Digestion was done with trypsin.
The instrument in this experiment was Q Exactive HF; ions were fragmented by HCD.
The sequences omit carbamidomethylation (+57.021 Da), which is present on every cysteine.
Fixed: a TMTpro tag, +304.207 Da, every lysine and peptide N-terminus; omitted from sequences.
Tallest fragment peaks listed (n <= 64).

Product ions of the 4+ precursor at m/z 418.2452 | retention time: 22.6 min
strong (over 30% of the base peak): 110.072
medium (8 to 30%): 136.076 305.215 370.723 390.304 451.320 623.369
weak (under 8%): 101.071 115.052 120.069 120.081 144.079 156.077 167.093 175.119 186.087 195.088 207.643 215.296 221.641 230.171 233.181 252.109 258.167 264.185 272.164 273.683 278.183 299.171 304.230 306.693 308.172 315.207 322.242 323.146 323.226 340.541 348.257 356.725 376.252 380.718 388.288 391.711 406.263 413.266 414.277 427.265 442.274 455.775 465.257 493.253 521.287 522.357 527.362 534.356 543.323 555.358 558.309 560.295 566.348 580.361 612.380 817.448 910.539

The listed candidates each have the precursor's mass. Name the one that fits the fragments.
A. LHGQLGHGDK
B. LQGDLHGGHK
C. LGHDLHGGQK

Best fit: A

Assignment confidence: very likely, 95%
Annotated peaks:
* 101.071 = immonium Q
* 110.072 = immonium H
* 167.093 = internal-HG-CO
* 186.087 = internal-GQ
* 195.088 = internal-HG
* 252.109 = internal-GHG
* 278.183 = b2²⁺
* 299.171 = internal-GQL
* 305.215 = intact tag
* 306.693 = b3²⁺
* 308.172 = internal-LGH
* 323.146 = internal-HGQ
* 370.723 = b4²⁺
* 380.718 = y4²⁺
* 390.304 = a1
* 427.265 = b5²⁺
* 451.320 = y1
* 455.775 = b6²⁺
* 521.287 = y7-NH3²⁺
* 527.362 = a2
* 555.358 = b2
* 558.309 = y8²⁺
* 566.348 = y2
* 612.380 = b3
* 623.369 = y3
* 817.448 = y5
* 910.539 = b6